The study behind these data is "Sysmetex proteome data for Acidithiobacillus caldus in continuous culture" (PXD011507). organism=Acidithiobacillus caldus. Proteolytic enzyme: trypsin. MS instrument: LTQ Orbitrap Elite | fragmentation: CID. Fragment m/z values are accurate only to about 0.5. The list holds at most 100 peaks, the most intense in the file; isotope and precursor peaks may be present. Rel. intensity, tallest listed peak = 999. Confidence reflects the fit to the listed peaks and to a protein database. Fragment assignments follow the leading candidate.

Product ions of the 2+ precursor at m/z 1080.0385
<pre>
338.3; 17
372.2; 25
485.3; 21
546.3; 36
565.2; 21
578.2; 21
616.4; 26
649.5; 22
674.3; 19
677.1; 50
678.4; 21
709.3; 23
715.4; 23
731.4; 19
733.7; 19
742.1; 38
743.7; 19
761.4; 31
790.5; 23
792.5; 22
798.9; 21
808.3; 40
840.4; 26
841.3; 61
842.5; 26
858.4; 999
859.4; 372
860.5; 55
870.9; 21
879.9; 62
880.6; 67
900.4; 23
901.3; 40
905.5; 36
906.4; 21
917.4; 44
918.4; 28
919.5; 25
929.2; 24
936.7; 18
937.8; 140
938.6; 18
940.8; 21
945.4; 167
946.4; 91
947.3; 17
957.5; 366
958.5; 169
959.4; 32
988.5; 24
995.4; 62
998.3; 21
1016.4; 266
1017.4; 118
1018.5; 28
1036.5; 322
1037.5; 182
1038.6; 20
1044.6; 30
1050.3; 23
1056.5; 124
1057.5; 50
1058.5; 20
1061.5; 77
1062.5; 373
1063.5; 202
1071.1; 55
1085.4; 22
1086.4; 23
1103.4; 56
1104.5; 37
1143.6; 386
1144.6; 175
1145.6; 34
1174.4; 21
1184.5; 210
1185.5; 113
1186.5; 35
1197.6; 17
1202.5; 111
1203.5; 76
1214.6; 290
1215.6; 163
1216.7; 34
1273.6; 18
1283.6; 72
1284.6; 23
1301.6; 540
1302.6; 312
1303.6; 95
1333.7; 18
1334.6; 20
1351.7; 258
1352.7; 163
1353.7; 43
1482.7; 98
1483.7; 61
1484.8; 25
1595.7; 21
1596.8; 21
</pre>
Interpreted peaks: 674.3 -> y6, 761.4 -> y7 +S, 858.4 -> y8 +P, 957.5 -> y9 +V, 1056.5 -> y10 +V, 1143.6 -> y11 +S, 1214.6 -> y12 +A, 1351.7 -> y13 +H, 1482.7 -> y14 +M, 937.8 -> y17²⁺ +DYL, 1044.6 -> y19²⁺ +VD, 677.1 -> b6, 808.3 -> b7 +M, 945.4 -> b8 +H, 1016.4 -> b9 +A, 1103.4 -> b10 +S, 1202.5 -> b11 +V, 1301.6 -> b12 +V, 840.4 -> y8-H2O, 841.3 -> y8-NH3, 1197.6 -> y12-NH3, 1333.7 -> y13-H2O, 1334.6 -> y13-NH3, 998.3 -> b9-H2O, 1085.4 -> b10-H2O, 1184.5 -> b11-H2O, 1283.6 -> b12-H2O, 917.4 -> a8, 988.5 -> a9, 1071.1 -> precursor-H2O²⁺, 842.5 -> y8-NH3 M+1, 859.4 -> y8 M+1, 946.4 -> b8 M+1, 958.5 -> y9 M+1, 1017.4 -> b9 M+1, 1057.5 -> y10 M+1, 1104.5 -> b10 M+1, 1144.6 -> y11 M+1, 1185.5 -> b11-H2O M+1, 1203.5 -> b11 M+1, 1215.6 -> y12 M+1, 1284.6 -> b12-H2O M+1, 1302.6 -> b12 M+1, 1352.7 -> y13 M+1, 1483.7 -> y14 M+1
Interpretation: AVDDYLMHASVVPSQGNSLR, 0.99
Elemental formula: C92H147N27O31S
Error: +6.8 ppm
Share of listed intensity explained: 71%
Source protein: Lipoprotein (BAE27_11510, A0A1E7YL05)
Protein's organism: Acidithiobacillus caldus
Measured neutral mass: 2158.062 Da
Residues whose order the peaks leave open: V2-D3, D4-L6, Q15-R20